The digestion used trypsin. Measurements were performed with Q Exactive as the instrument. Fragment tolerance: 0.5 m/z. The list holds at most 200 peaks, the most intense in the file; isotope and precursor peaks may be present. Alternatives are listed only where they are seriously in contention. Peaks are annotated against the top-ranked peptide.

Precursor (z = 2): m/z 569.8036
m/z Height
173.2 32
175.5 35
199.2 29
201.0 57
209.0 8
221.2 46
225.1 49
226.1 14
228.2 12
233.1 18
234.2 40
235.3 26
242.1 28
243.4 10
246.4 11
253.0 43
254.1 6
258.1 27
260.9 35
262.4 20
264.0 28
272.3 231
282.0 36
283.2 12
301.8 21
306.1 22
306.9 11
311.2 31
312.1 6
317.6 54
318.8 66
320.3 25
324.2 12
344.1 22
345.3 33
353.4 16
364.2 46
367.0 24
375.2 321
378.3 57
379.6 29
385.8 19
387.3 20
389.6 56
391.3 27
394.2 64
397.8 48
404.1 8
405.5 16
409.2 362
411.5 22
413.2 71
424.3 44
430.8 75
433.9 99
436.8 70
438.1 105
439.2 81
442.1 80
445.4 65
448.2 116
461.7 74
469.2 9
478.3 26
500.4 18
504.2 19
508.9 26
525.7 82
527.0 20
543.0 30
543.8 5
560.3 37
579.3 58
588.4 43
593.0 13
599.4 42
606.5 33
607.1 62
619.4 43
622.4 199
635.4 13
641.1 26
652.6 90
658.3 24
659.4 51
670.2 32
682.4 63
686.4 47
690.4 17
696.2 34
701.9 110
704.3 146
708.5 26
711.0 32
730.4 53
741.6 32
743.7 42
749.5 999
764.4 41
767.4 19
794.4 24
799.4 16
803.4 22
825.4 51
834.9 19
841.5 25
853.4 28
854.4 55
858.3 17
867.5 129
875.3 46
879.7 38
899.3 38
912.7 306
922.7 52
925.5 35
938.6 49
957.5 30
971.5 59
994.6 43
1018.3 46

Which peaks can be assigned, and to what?
272.3 [y2 +PR], 409.2 [y3 +H], 652.6 [y5 +QD], 749.5 [y6 +P], 375.2 [y6++], 912.7 [y7 +Y], 730.4 [b6], 867.5 [b7 +H], 391.3 [y3-H2O], 199.2 [a2]

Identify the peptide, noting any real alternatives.
LLYPQDHPR
Assignment confidence: 99%

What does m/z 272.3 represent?
m/z 272.3 is y2: the last 2 residues (PR), charge 1+.

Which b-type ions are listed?
b6 and b7.

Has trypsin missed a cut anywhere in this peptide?
Missed cleavages: none.

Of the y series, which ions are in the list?
y2, y3, y5, y6 and y7.